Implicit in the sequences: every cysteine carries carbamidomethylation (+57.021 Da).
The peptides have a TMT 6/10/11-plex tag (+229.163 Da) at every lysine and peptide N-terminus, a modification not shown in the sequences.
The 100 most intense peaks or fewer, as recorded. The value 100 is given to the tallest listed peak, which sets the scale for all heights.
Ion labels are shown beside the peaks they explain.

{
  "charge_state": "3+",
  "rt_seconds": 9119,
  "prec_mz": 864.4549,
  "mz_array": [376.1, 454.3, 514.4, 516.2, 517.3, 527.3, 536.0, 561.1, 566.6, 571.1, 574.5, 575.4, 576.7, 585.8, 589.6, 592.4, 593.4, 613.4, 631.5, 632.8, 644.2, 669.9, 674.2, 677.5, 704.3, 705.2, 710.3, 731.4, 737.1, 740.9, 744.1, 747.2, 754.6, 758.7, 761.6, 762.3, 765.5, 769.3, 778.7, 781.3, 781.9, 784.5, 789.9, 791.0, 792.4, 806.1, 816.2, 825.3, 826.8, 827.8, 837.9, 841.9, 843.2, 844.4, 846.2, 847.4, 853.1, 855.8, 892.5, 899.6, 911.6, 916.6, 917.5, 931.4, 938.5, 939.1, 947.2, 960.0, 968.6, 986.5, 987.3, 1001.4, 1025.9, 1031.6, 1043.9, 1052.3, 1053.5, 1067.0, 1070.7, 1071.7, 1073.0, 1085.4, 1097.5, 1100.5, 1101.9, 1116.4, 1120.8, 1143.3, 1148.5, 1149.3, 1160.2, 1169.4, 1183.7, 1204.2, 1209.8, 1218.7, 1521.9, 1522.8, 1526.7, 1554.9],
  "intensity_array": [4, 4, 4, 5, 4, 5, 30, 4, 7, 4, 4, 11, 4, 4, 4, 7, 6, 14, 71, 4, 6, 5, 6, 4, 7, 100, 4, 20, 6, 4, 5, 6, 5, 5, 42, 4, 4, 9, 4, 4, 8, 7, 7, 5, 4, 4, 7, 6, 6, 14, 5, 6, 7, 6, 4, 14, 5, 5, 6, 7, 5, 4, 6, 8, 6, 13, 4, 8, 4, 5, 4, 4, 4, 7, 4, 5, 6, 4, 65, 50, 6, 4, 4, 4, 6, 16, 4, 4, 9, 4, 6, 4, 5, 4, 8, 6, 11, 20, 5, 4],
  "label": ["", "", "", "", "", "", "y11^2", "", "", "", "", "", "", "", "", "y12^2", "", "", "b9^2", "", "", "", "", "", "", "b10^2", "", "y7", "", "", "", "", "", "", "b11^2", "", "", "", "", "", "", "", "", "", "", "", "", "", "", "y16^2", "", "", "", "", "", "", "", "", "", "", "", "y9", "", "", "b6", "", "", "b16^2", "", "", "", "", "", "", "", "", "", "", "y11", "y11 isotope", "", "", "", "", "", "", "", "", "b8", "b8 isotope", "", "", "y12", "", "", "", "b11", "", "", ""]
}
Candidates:
1. EM(+15.99)LDGFPILFIPGNAGSANQVR (confidence 0.99)
Precursor mass error: +0.5 ppm
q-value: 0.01
Protein match: Hydrolase (PAPYR_455, A0ABQ8UVR1)
Measured neutral mass: 2590.343 Da
Order not shown by the fragments: E1-F6, P7-I8, P12-G13, N14-A15, S17-R22

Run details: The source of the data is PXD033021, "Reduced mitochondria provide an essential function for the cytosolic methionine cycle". Organism(s): Paratrimastix pyriformis. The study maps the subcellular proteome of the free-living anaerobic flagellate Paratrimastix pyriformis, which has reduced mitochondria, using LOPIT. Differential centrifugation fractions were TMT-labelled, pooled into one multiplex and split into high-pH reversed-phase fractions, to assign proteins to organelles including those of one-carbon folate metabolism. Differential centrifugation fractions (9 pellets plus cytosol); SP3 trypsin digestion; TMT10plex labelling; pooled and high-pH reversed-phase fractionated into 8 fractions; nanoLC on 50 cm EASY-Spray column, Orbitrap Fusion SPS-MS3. Conditions of this sample: material: cells; tmt channels: differential centrifugation subcellular fractions (LOPIT). Peptides were produced with trypsin as the protease. Run on Orbitrap Fusion, fragmented with CID. The fragment scans are low resolution (about ±0.5 m/z).